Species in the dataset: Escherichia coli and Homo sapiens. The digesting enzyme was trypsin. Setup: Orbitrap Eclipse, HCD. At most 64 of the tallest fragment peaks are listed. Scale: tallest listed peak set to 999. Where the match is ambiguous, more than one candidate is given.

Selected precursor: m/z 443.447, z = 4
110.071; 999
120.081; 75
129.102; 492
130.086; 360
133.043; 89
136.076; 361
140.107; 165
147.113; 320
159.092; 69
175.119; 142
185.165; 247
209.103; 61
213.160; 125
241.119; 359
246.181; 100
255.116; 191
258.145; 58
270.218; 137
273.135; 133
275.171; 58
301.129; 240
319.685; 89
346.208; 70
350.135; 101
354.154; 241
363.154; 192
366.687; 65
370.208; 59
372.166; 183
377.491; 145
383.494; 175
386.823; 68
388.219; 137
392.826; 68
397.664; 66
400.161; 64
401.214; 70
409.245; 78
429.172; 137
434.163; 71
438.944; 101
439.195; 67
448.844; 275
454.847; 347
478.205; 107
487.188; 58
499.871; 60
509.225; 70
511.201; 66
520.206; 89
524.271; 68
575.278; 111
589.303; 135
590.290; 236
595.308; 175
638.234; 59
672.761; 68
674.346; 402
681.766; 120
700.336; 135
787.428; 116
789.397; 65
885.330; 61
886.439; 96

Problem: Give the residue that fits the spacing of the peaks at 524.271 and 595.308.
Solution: The gap is 71.037, which matches alanine (A), residue mass 71.037.

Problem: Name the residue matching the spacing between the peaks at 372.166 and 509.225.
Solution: The match is histidine (H): gap 137.059, residue mass 137.059.

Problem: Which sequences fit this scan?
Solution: HYAHTDC[+57.0215]PGHADYVK
Probability correct: 0.99

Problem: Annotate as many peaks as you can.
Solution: 110.071 (Imm-H) | 129.102 (y_1-H2O) | 130.086 (y_1-NH3) | 133.043 (Imm-C(cam)) | 136.076 (Imm-Y) | 147.113 (y_1) | 209.103 (AH internal) | 246.181 (y_2) | 255.116 (b_4++) | 273.135 (a_2) | 301.129 (b_2) | 350.135 (ADY internal) | 354.154 (b_3-H2O) | 363.154 (b_6++) | 366.687 (y_6++) | 372.166 (b_3) | 392.826 (b_10+++) | 409.245 (y_3) | 434.163 (b_7-H2O++) | 438.944 (precursor-H2O++++) | 439.195 (precursor-NH3++++) | 454.847 (b_12+++) | 478.205 (PGHAD internal) | 509.225 (b_4) | 511.201 (b_9-H2O++) | 520.206 (b_9++) | 524.271 (y_4) | 595.308 (y_5) | 672.761 (b_12-H2O++) | 681.766 (b_12++) | 885.330 (b_7) | 886.439 (y_8)
Likely also present: VLVNDAQK [z=2] - 213.160 (b_2) | 275.171 (y_2) | 346.208 (y_3) | 575.278 (y_5) | 674.346 (y_6) | 787.428 (y_7)